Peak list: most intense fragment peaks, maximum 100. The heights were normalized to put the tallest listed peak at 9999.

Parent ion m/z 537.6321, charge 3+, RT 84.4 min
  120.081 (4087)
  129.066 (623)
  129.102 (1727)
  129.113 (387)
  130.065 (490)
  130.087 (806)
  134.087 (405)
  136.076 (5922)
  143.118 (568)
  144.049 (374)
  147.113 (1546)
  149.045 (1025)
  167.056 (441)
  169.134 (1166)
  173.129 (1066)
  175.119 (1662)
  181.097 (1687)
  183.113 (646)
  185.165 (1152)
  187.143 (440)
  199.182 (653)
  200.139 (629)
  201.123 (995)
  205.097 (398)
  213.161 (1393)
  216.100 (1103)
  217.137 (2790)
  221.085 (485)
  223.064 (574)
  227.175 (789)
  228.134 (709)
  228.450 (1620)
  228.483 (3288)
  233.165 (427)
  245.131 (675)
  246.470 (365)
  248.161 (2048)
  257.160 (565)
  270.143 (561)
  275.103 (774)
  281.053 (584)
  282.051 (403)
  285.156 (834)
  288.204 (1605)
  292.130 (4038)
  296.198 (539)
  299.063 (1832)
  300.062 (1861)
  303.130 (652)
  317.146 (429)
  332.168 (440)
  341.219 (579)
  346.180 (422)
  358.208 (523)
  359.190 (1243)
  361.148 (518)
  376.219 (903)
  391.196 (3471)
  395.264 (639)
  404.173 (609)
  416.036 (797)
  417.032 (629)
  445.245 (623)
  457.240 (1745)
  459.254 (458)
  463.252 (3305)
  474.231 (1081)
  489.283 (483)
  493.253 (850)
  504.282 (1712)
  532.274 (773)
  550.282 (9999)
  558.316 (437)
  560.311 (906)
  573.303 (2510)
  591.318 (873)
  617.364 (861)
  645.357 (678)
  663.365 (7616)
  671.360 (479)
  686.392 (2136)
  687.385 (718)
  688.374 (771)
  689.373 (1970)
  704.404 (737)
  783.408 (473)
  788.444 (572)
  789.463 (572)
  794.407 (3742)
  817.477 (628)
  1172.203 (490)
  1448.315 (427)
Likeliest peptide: YQVLLSLMLSSQTK (confidence 99%)
PTMs: none; Monoisotopic mass: 1609.8749 Da; Precursor mass error: -0.3 ppm; Intensity explained: 59%; Bonds covered: 12 of 13; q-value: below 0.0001; Protein: Endonuclease III-like protein 1 (NTHL1, P78549); Species: Homo sapiens; Residues the ladder does not order: Y1-Q2
Peak identities: y1-H2O at 129.10, y1-NH3 at 130.09, immonium Y at 136.08, y1 at 147.11, int LS-CO at 173.13, int LS-H2O at 183.11, int VL-CO at 185.17, int LL-CO at 199.18, int QV-CO at 200.14, int LS at 201.12, int VL at 213.16, int SQ at 216.10, int LM-CO at 217.14, int LL at 227.18, int QV at 228.13, int LM at 245.13, y2 at 248.16, b2-NH3 at 275.10, b2 at 292.13, int SSQ at 303.13, int SQT at 317.15, int QVL at 341.22, y3-H2O at 358.21, y3-NH3 at 359.19, y3 at 376.22, b3 at 391.20, y4-H2O at 445.25, y4 at 463.25, b4 at 504.28, y5-H2O at 532.27, y5 at 550.28, b5 at 617.36, y6-H2O at 645.36, y6 at 663.37, b6-H2O at 686.39, b6 at 704.40, y7 at 794.41, b7 at 817.48

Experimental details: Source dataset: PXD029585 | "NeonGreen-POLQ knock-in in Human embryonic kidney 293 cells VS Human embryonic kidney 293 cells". The sample under study is from Homo sapiens. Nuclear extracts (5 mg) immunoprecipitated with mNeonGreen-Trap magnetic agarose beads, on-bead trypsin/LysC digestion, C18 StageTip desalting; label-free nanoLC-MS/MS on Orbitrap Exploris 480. Sample details: strain: HEK-293T; material: nuclear extract; extract: mNeonGreen-Trap immunoprecipitation. Proteins were proteolysed with trypsin. The measurements used Orbitrap Exploris 480 as the mass spectrometer and HCD for fragmentation.